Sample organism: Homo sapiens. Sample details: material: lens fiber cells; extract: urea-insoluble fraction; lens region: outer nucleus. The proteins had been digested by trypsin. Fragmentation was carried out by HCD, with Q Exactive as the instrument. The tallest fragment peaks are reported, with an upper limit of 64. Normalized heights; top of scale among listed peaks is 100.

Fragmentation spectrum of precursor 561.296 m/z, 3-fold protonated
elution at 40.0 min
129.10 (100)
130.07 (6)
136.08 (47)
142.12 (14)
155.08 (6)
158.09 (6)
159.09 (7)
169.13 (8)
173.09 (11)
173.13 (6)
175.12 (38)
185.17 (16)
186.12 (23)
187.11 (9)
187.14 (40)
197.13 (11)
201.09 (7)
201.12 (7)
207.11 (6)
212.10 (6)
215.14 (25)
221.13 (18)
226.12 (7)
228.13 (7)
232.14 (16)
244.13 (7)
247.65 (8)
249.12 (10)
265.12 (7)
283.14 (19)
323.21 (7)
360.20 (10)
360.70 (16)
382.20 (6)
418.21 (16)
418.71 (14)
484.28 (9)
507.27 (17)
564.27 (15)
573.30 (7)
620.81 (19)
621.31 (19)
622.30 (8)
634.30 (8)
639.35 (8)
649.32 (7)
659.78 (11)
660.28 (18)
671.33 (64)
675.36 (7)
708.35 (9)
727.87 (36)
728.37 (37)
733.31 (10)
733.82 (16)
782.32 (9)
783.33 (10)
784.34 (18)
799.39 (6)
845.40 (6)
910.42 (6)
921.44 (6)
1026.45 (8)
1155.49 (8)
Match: (ac)-GKITLYEDRGFQGR, 0.90; GK(ac)ITLYEDRGFQGR, 0.10
Localization is not certain.
Modifications: acetylation on the N-terminus
Molecular formula: C74H116N22O23
Calculated mass: 1680.8584 Da
Explained intensity: 38%
Cleavages seen: 10 of 13
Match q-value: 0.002
Residues the ladder does not order: G1-K2, Y6-E7, R9-G10
Marked peaks, assuming the first:
129.10 (100) [?]
130.07 (6) [?]
136.08 (47) [imm Y]
142.12 (14) [?]
155.08 (6) [?]
158.09 (6) [y1-NH3]
159.09 (7) [?]
169.13 (8) [?]
173.09 (11) [?]
173.13 (6) [?]
175.12 (38) [y1]
185.17 (16) [?]
186.12 (23) [?]
187.11 (9) [?]
187.14 (40) [?]
197.13 (11) [?]
201.09 (7) [?]
201.12 (7) [?]
207.11 (6) [?]
212.10 (6) [?]
215.14 (25) [?]
221.13 (18) [?]
226.12 (7) [?]
228.13 (7) [b2]
232.14 (16) [y2]
244.13 (7) [?]
247.65 (8) [?]
249.12 (10) [?]
265.12 (7) [?]
283.14 (19) [?]
323.21 (7) [b3-H2O]
360.20 (10) [y3]
360.70 (16) [y6 2+]
382.20 (6) [?]
418.21 (16) [y7 2+]
418.71 (14) [?]
484.28 (9) [?]
507.27 (17) [y4]
564.27 (15) [y9 2+]
573.30 (7) [?]
620.81 (19) [y10 2+]
621.31 (19) [y10 2+ isotope]
622.30 (8) [?]
634.30 (8) [?]
639.35 (8) [?]
649.32 (7) [?]
659.78 (11) [?]
660.28 (18) [?]
671.33 (64) [y11 2+]
675.36 (7) [?]
708.35 (9) [?]
727.87 (36) [y12 2+]
728.37 (37) [y12 2+ isotope]
733.31 (10) [?]
733.82 (16) [?]
782.32 (9) [?]
783.33 (10) [?]
784.34 (18) [?]
799.39 (6) [?]
845.40 (6) [?]
910.42 (6) [?]
921.44 (6) [?]
1026.45 (8) [?]
1155.49 (8) [?]